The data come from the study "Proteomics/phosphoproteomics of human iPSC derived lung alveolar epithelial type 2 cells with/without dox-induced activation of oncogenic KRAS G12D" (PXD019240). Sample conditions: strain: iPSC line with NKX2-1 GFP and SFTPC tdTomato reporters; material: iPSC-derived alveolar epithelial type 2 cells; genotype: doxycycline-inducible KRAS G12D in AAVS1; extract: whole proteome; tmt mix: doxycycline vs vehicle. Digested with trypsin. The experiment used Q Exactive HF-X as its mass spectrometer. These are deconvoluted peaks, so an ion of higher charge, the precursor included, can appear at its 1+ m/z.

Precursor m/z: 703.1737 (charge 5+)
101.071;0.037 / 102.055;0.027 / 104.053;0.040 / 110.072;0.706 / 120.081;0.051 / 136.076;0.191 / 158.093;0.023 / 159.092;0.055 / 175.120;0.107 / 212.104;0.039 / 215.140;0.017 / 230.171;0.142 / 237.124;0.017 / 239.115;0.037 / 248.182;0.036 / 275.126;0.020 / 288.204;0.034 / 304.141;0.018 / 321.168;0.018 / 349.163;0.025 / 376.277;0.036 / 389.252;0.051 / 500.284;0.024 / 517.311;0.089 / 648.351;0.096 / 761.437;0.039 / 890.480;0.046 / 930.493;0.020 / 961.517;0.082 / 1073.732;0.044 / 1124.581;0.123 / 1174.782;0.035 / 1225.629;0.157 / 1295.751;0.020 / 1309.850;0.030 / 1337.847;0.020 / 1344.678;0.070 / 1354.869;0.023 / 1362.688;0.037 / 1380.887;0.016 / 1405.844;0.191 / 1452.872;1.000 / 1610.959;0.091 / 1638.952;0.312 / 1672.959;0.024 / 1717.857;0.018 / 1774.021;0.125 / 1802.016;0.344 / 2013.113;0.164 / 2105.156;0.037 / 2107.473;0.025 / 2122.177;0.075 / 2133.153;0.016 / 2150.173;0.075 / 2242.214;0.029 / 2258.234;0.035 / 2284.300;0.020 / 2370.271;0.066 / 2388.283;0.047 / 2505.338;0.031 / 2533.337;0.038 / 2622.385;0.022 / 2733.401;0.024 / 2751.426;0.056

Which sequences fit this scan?
[TMT6plex]-K[TMT6plex]K[TMT6plex]ETYDWYPNHHTYAELMQTLR, 99%

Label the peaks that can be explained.
Imm-Q (101.071) | Imm-E (102.055) | Imm-M (104.053) | Imm-H (110.072) | Imm-Y (136.076) | y1-NH3 (158.093) | Imm-W (159.092) | y1 (175.120) | PN internal (212.104) | TL internal (215.140) | cleaved tag (230.171) | HT internal (239.115) | HH internal (275.126) | y2 (288.204) | PNH internal (349.163) | y3 (389.252) | y4-NH3 (500.284) | y4 (517.311) | y5 (648.351) | y6 (761.437) | y7 (890.480) | y8 (961.517) | b3 (1073.732) | y9 (1124.581) | b4 (1174.782) | y10 (1225.629) | a5 (1309.850) | b5 (1337.847) | y11-H2O (1344.678) | y11 (1362.688) | b6 (1452.872) | a7 (1610.959) | b7 (1638.952) | a8 (1774.021) | b8 (1802.016) | b10 (2013.113) | a11 (2122.177) | b11-NH3 (2133.153) | b11 (2150.173) | b13-H2O (2370.271) | b13 (2388.283) | b14-H2O (2533.337) | b15 (2622.385) | b16-H2O (2733.401) | b16 (2751.426)

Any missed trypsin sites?
2: after K1 and K2.

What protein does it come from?
Small ribosomal subunit protein mS33 (MRPS33, Q9Y291), residues 45 to 66.